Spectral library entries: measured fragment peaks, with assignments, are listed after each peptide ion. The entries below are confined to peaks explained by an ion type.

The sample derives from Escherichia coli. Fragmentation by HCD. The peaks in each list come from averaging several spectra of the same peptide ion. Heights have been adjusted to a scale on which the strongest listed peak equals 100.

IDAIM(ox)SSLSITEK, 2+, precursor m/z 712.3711
102.055 16 Imm-E
104.053 15 Imm-M
129.102 88 y1-H2O
130.086 18 y1-NH3
147.113 39 y1
229.118 100 b2
300.156 83 b3
377.204 32 y3
577.319 22 y5
864.470 31 y8
947.508 26 y9-CH4SO
1011.503 27 y9
P(correct): 99%

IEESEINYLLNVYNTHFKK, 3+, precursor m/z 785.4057
215.139 100 a2
241.082 6 internal EE-H2O
243.134 72 b2
249.160 6 internal YL-CO
259.092 12 internal EE
275.208 7 y2
277.155 5 internal YL
330.167 6 internal SEI
341.218 5 internal LLN
372.177 9 b3
422.276 8 y3
441.197 9 b4-H2O
559.337 9 y4
660.382 8 y5
774.425 12 y6
827.439 12 y13++
883.979 7 y14++
937.489 33 y7
1036.557 13 y8
1056.536 9 y17++
1133.574 6 y9-NH3
1150.601 38 y9
1246.647 6 y10-NH3
1263.684 35 y10
1376.769 19 y11
1539.830 8 y12
1653.874 10 y13
P(correct): 99%

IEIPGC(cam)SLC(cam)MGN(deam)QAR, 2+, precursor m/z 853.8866
133.043 3 Imm-C(cam)
155.081 4 internal PG
175.119 8 y1
215.139 21 a2
243.134 68 b2
246.156 4 y2
315.112 11 internal PGC(cam)
356.217 4 b3
374.214 30 y3
402.144 5 internal PGC(cam)S
489.242 6 y4
546.263 13 y5
599.243 3 y10++
667.271 3 y12-H2O++
675.258 2 internal PGC(cam)SLC(cam)
676.281 100 y12++
732.823 14 y13++
837.333 22 y7
950.418 10 y8
1037.450 16 y9
1197.479 6 y10
1254.503 15 y11
1351.557 60 y12
1464.642 3 y13
P(correct): 99%

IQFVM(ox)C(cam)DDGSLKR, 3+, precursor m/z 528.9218
120.081 98 Imm-F
175.120 92 y1
225.124 39 b2-NH3
242.150 92 b2
517.244 80 y9-CH4SO++
549.239 100 y9++
560.352 52 y5
566.774 27 y10-CH4SO++
598.772 42 y10++
640.307 50 y11-CH4SO++
672.303 67 y11++
675.379 41 y6
727.828 33 y12-NH3++
790.405 34 y7
950.437 63 y8
1033.475 36 y9-CH4SO
1097.476 36 y9
P(correct): 99%